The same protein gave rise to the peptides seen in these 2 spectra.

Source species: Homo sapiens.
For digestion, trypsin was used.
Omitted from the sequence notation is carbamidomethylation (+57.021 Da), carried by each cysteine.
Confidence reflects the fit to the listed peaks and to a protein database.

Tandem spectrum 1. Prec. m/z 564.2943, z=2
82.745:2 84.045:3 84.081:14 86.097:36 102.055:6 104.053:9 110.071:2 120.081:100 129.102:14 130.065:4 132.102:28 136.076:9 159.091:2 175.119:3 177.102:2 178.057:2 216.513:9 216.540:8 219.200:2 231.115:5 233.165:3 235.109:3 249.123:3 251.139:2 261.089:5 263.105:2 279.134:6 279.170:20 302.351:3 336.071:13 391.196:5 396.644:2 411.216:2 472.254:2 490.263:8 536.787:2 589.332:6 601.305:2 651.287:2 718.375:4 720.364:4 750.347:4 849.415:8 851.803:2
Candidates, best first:
* FDKVVMEFL (very strong)
Ions assigned:
82.745 2 ?
84.045 3 imm. E-H2O
84.081 14 imm. K-NH3
86.097 36 imm. L/I
102.055 6 imm. E
104.053 9 imm. M
110.071 2 ?
120.081 100 imm. F
129.102 14 ?
130.065 4 ?
132.102 28 y1
136.076 9 ?
159.091 2 ?
175.119 3 ?
177.102 2 ?
178.057 2 ?
216.513 9 ?
216.540 8 ?
219.200 2 ?
231.115 5 internal-VM
233.165 3 ?
235.109 3 a2
249.123 3 ?
251.139 2 ?
261.089 5 internal-ME
263.105 2 b2
279.134 6 ?
279.170 20 y2
302.351 3 ?
336.071 13 ?
391.196 5 b3
396.644 2 ?
411.216 2 ?
472.254 2 b4-H2O
490.263 8 b4
536.787 2 ?
589.332 6 b5
601.305 2 ?
651.287 2 ?
718.375 4 ?
720.364 4 b6
750.347 4 ?
849.415 8 b7
851.803 2 ?

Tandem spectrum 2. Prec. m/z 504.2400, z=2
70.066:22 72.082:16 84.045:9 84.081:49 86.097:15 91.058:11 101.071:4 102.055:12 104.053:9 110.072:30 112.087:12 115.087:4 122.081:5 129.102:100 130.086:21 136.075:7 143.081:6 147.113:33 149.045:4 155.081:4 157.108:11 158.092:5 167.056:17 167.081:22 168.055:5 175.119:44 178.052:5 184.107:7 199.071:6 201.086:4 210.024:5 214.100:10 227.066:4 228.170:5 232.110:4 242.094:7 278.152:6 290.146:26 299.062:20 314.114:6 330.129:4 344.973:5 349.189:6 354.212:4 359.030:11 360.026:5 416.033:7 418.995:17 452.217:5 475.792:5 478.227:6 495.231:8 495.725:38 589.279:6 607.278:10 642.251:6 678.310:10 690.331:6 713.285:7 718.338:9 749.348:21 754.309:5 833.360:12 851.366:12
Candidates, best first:
* RPGFMEDR (strong)
Ions assigned:
70.066 22 imm. P
72.082 16 ?
84.045 9 imm. E-H2O
84.081 49 ?
86.097 15 ?
91.058 11 ?
101.071 4 ?
102.055 12 imm. E
104.053 9 imm. M
110.072 30 ?
112.087 12 imm. R-NH3
115.087 4 ?
122.081 5 ?
129.102 100 ?
130.086 21 ?
136.075 7 ?
143.081 6 ?
147.113 33 ?
149.045 4 ?
155.081 4 ?
157.108 11 y1-H2O
158.092 5 y1-NH3
167.056 17 ?
167.081 22 ?
168.055 5 ?
175.119 44 y1
178.052 5 ?
184.107 7 ?
199.071 6 ?
201.086 4 ?
210.024 5 ?
214.100 10 ?
227.066 4 ?
228.170 5 ?
232.110 4 ?
242.094 7 ?
278.152 6 ?
290.146 26 y2
299.062 20 ?
314.114 6 ?
330.129 4 ?
344.973 5 ?
349.189 6 ?
354.212 4 ?
359.030 11 ?
360.026 5 ?
416.033 7 ?
418.995 17 ?
452.217 5 ?
475.792 5 ?
478.227 6 ?
495.231 8 precursor-H2O++
495.725 38 precursor-NH3++
589.279 6 ?
607.278 10 ?
642.251 6 ?
678.310 10 ?
690.331 6 ?
713.285 7 ?
718.338 9 b6
749.348 21 ?
754.309 5 y6
833.360 12 b7
851.366 12 y7

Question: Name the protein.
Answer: DBIRD complex subunit ZNF326 (ZNF326, Q5BKZ1).

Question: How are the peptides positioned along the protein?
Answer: RPGFMEDR (142-149), FDKVVMEFL (349-357).

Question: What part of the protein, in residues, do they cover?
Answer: Residue count: 17 covered of 582 total (3%).